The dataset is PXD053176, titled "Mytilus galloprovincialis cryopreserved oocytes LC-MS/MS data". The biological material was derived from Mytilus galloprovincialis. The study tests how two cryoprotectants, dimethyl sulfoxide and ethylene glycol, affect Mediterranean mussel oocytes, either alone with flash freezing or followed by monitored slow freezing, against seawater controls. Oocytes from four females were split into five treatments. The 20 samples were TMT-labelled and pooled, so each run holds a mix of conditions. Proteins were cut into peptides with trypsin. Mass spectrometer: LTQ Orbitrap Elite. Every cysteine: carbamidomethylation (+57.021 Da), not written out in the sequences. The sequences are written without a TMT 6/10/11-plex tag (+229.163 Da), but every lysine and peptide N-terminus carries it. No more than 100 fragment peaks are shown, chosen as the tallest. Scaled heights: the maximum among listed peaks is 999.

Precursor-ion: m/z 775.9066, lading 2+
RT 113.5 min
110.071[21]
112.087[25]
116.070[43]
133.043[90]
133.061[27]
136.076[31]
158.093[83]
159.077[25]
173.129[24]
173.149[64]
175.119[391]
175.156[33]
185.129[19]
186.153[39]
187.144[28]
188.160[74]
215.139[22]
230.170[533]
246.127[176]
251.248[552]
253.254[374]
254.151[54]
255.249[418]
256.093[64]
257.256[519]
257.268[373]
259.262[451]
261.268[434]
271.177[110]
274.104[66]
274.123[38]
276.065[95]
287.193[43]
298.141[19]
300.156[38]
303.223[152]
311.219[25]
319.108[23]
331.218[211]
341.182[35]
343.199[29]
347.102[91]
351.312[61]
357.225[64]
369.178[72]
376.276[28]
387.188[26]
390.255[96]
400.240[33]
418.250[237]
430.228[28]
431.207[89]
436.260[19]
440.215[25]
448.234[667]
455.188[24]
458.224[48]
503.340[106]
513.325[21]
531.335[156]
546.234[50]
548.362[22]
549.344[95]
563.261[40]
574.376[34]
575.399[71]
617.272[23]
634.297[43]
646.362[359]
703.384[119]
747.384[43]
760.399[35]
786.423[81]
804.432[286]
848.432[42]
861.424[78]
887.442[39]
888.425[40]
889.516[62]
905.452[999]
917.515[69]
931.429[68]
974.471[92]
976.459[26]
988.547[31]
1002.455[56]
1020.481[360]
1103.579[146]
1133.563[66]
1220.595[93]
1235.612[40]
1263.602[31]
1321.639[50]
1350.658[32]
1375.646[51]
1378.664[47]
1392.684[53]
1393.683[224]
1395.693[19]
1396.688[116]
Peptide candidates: {"TSLN(deam)GTLADCIR": "high"}
Mods: deamidation on N4 | Molecular formula: C61[13C]4H112N17[15N]O23S | Error: +0.9 ppm | Explained intensity: 57% | Backbone bonds with an ion: 11 of 11 | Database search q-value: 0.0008 | Stretches of unproven order: none
Assigned peaks: 112.087: imm. R-NH3; 133.043: imm. C(cam); 158.093: y1-NH3; 159.077: GT internal; 175.119: y1; 185.129: LA internal; 187.144: TL-CO internal; 215.139: TL internal; 230.170: intact tag; 246.127: CI-CO internal; 256.093: N(deam)GT-H2O internal; 271.177: y2-NH3; 274.104: N(deam)GT internal; 274.123: CI internal; 276.065: DC internal; 300.156: LAD internal; 303.223: a1; 331.218: b1; 343.199: GTLA internal; 347.102: ADC internal; 387.188: LN(deam)GT internal; 390.255: a2; 400.240: b2-H2O; 418.250: b2; 431.207: y3-NH3; 448.234: y3; 503.340: a3; 513.325: b3-H2O; 531.335: b3; 546.234: y4-NH3; 563.261: y4; 617.272: y5-NH3; 634.297: y5; 646.362: b4; 703.384: b5; 747.384: y6; 786.423: b6-H2O; 804.432: b6; 848.432: y7; 887.442: y8-H2O; 888.425: y8-NH3; 889.516: a7; 905.452: y8; 917.515: b7; 988.547: b8; 1020.481: y9; 1103.579: b9; 1133.563: y10; 1220.595: y11; 1235.612: a10; 1263.602: b10